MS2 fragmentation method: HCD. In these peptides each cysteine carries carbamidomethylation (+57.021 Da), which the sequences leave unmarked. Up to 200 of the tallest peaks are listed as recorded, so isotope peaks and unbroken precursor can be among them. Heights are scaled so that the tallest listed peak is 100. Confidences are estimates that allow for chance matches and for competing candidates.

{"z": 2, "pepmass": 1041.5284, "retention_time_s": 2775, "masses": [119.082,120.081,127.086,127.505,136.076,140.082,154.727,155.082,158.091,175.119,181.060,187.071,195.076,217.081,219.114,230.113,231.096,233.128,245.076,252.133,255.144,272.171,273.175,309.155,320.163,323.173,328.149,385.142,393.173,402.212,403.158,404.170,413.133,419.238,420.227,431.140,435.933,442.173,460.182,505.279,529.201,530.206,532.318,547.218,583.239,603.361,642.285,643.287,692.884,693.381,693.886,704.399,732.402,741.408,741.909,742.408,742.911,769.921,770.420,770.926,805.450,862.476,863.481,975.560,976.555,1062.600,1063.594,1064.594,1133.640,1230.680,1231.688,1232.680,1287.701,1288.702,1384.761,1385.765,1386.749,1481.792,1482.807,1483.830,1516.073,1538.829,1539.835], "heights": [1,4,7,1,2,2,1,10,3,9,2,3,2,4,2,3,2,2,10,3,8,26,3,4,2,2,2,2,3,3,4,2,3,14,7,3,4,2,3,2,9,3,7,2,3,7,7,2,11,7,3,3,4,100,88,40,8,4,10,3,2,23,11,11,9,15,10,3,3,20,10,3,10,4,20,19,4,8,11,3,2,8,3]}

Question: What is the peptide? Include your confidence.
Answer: DEEGLGPPGPASLGTTALFPR
Assignment confidence: 0.99
Other possibilities: none close

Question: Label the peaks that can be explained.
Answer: 175.119 y1 +R, 272.171 y2 +P, 419.238 y3 +F, 532.318 y4 +L, 603.361 y5 +A, 805.450 y7 +TT, 862.476 y8 +G, 975.560 y9 +L, 1062.600 y10 +S, 1230.680 y12 +PA, 1287.701 y13 +G, 1384.761 y14 +P, 692.884 y14^2, 741.408 y15^2 +P, 1538.829 y16 +G, 769.921 y16^2, 245.076 b2 +DE, 431.140 b4 +EG, 158.091 y1-NH3, 255.144 y2-NH3, 402.212 y3-NH3, 732.402 y15-H2O^2, 413.133 b4-H2O, 583.239 b6-H2O, 217.081 a2, 127.086 internal GP-CO, 155.082 internal GP, 187.071 internal EG, 252.133 internal GPP, 309.155 internal GPPG, 323.173 internal PGPA, 120.081 immonium F, 273.175 y2 iso1, 693.381 y14^2 iso1, 693.886 y14^2 iso2, 741.909 y15^2 iso1, 742.408 y15^2 iso2, 742.911 y15^2 iso3, 863.481 y8 iso1, 976.555 y9 iso1, 1063.594 y10 iso1, 1064.594 y10 iso2, 1231.688 y12 iso1, 1232.680 y12 iso2, 1288.702 y13 iso1, 1385.765 y14 iso1, 1539.835 y16 iso1